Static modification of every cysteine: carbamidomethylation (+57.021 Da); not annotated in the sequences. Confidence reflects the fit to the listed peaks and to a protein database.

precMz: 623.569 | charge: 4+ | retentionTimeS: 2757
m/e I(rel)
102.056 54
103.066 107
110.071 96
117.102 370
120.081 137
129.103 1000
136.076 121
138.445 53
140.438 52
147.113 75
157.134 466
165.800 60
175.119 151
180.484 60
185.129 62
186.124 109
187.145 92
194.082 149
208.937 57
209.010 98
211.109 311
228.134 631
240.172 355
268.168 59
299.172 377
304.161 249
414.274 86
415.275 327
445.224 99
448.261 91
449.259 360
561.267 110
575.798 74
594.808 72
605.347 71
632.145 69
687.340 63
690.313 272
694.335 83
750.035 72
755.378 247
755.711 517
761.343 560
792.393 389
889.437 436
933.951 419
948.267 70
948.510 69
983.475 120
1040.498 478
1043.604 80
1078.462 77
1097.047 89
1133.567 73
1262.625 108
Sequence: VQAINVSSRFEEEIKAEQEER (99%)
Chemical formula: C105H171N31O39 | Monoisotopic mass: 2490.2350 Da | Share of listed intensity explained: 53% | Bonds covered: 11 of 20 | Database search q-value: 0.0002 | Precursor neutral mass: 2490.247 Da
Peak labels:
immonium E 102.056
immonium F 120.081
int AI-CO 157.134
y(1) 175.119
int AI 185.129
b(2)-NH3 211.109
b(2) 228.134
b(3) 299.172
y(2) 304.161
y(7)²⁺ 445.224
y(4) 561.267
y(5) 690.313
y(19)³⁺ 755.378
y(19)³⁺ M+1 755.711
y(6) 761.343
y(7) 889.437
y(15)²⁺ 933.951
y(16)²⁺ 983.475
y(17)²⁺ 1040.498
y(18)²⁺ 1097.047

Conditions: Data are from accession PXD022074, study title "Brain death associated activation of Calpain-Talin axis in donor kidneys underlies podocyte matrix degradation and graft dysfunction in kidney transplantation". The sample material stems from Homo sapiens. Sample details: run type: fraction series; material: kidney cortex biopsy, pooled; fraction: gel slice 17. The protease used was trypsin. The mass spectrometer was Q Exactive HF.